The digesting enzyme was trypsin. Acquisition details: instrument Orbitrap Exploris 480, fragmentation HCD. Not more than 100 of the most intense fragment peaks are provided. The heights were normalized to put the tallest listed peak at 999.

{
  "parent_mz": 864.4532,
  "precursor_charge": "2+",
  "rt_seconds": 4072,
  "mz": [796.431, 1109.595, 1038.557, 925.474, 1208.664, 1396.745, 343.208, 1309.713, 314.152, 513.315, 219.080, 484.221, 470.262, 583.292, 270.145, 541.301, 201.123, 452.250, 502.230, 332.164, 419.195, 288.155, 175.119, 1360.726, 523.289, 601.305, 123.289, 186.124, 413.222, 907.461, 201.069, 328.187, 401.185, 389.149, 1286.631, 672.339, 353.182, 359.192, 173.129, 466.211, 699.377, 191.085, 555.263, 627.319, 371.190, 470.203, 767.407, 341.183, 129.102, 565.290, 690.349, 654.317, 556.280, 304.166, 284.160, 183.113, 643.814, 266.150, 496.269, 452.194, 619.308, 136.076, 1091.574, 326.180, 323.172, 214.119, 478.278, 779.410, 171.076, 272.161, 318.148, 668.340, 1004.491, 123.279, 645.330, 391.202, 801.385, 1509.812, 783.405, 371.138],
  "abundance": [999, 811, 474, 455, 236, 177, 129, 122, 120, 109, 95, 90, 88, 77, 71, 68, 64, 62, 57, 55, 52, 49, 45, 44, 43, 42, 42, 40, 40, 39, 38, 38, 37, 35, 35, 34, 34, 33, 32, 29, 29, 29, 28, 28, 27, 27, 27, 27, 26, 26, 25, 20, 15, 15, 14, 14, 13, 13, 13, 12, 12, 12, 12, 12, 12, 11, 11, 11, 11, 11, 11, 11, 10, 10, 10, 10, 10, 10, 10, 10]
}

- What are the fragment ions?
  y1 +R 175.119, y3 +PA 343.208, y5 +GL 513.315, y7 +GE 699.377, y8 +P 796.431, y9 +E 925.474, y10 +L 1038.557, y11 +A 1109.595, y12 +V 1208.664, y13 +T 1309.713, y14 +S 1396.745, b2 +MS 219.080, b3 +I 332.164, b4 +S 419.195, b6 +TV 619.308, b7 +A 690.349, y3-17 326.180, y8-17 779.410, y9-18 907.461, b2-18 201.069, b3-18 314.152, b4-18 401.185, b5-18 502.230, b6-18 601.305, b7-18 672.339, a2 191.085, a3 304.166, a4 391.202, internal SI-28 173.129, internal SI-18 183.113, internal SI 201.123, internal SIS-18 270.145, internal TVA 272.161, internal SIS 288.155, internal STVA 359.192

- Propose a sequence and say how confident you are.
    MSISTVALEPGEGLPAR (0.99)

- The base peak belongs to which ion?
  m/z 796.431 is identified as y8, representing the last 8 residues (PGEGLPAR), charge 1+.

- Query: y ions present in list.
  y1, y3, y5, y7, y8, y9, y10, y11, y12, y13 and y14.

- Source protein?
  CreA family protein (Pden_0817, A1B085), residues 137 to 153.